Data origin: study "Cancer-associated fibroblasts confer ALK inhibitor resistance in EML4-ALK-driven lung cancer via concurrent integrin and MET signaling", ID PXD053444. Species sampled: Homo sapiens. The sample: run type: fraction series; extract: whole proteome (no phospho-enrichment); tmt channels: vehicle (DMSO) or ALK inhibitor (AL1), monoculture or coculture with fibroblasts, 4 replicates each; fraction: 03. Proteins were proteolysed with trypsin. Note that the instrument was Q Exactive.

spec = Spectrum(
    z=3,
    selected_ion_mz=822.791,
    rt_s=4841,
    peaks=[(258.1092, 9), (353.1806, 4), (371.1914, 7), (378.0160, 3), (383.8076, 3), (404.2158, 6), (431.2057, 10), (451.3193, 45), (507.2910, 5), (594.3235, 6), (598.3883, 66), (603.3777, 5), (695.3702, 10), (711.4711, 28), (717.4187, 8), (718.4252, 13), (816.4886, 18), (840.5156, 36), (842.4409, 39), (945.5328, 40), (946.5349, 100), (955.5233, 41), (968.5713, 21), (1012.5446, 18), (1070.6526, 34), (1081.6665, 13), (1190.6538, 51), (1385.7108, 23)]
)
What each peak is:
y(1): 451.3193
y(2): 598.3883
y(3): 711.4711
y(4): 840.5156
y(5): 968.5713
y(6): 1081.6665
b(3): 594.3235
b(4): 695.3702
b(5): 842.4409
b(6): 955.5233
b(7): 1012.5446
b(11): 1385.7108
int(QE): 258.1092
int(IQE-H2O): 353.1806
int(IQE): 371.1914
ID: [TMTpro]-MSATFIGNSTAIQELFK[TMTpro]
Probability correct: 0.45
Alternatives: [TMTpro]-MASTFIGNSTAIQELFK[TMTpro] [0.35]; [TMTpro]-M[Oxidation]AATFIGNSTAIQELFK[TMTpro] [0.05]